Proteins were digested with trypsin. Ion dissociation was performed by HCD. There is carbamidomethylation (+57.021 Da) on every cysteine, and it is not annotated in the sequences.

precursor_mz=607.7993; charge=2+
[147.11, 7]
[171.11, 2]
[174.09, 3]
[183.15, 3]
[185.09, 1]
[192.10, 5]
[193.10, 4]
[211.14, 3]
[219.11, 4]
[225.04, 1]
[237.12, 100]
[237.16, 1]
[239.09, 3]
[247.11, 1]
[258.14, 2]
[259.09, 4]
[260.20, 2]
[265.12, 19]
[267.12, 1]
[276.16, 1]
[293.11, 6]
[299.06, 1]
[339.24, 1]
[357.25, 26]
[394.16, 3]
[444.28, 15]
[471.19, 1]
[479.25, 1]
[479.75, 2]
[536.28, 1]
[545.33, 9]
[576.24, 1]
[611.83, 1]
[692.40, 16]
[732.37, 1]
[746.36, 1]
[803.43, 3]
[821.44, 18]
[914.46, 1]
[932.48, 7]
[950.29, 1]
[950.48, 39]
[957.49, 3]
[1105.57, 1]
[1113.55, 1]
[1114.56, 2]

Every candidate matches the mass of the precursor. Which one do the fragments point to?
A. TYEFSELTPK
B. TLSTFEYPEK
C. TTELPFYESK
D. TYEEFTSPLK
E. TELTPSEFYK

TYEEFTSPLK, candidate D. Matched fragment ions of the b and y series: 6 for A, 4 for B, 2 for C, 11 for D and 2 for E.

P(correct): 99%
Peak annotations: 147.11 is y1+; 260.20 is y2+; 357.25 is y3+; 444.28 is y4+; 545.33 is y5+; 692.40 is y6+; 821.44 is y7+; 950.48 is y8+; 1113.55 is y9+; 265.12 is b2+; 394.16 is b3+; 339.24 is y3-H2O+; 803.43 is y7-H2O+; 932.48 is y8-H2O+; 247.11 is b2-H2O+; 237.12 is a2+; 183.15 is internal PL-CO; 185.09 is internal SP; 211.14 is internal PL; 259.09 is internal EE; 293.11 is internal YE